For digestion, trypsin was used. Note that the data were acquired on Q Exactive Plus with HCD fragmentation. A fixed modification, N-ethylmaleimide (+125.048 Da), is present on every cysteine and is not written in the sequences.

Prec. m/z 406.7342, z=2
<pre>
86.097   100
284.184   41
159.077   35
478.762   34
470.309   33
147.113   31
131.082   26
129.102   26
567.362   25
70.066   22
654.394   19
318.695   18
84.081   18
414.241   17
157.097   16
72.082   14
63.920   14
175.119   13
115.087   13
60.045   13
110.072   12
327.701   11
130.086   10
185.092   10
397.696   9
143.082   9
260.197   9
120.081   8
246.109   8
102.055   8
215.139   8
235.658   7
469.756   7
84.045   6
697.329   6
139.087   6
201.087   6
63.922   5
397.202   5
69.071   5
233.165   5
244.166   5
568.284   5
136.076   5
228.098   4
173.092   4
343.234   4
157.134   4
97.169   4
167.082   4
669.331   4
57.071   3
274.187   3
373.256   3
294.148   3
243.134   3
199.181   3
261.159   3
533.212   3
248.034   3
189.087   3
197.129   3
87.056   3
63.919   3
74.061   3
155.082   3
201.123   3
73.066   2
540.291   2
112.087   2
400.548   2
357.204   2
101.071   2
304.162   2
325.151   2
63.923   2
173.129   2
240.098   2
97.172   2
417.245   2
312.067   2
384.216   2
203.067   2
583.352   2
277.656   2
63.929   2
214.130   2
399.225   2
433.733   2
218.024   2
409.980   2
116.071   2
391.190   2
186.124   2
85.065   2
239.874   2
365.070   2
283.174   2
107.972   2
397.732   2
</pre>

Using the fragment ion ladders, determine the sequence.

The precursor, m/z 406.7342 with charge state 2+, has neutral mass 811.454 Da.

y series | from C-terminus | start H2O + H+ (19.018):
y1 175.119: +156.101 = R
y2 274.187: +99.068 = V
y3 373.256: +99.069 = V
y4 470.309: +97.053 = P
y5 567.362: +97.053 = P
y6 654.394: +87.032 = S
The whole peptide (MH+) lies 158.07 above the last y ion, matching maybe A + S, or G + T; order not shown

Starting from a proton (1.007), the b series reads from the N-terminus:
b2 159.077: +158.070 = maybe A + S, or G + T; order not shown
b3 246.109: +87.032 = S

Sequence with mass gaps: <158.070>SPPVVR.

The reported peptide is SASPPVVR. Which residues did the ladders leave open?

SA weighs 158.069, for the gap of 158.070.
Total: 811.455 Da calculated, 811.454 Da from the precursor.

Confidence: high, 99%
What each peak is: 284.184 = y5++ | 159.077 = b2 | 470.309 = y4 | 131.082 = a2 | 567.362 = y5 | 70.066 = P immonium | 654.394 = y6 | 318.695 = y6-H2O++ | 72.082 = V immonium | 175.119 = y1 | 60.045 = a1 | 327.701 = y6++ | 246.109 = b3 | 235.658 = y4++ | 228.098 = b3-H2O | 274.187 = y2 | 373.256 = y3 | 112.087 = R-NH3 immonium | 325.151 = b4-H2O | 397.732 = precursor-H2O++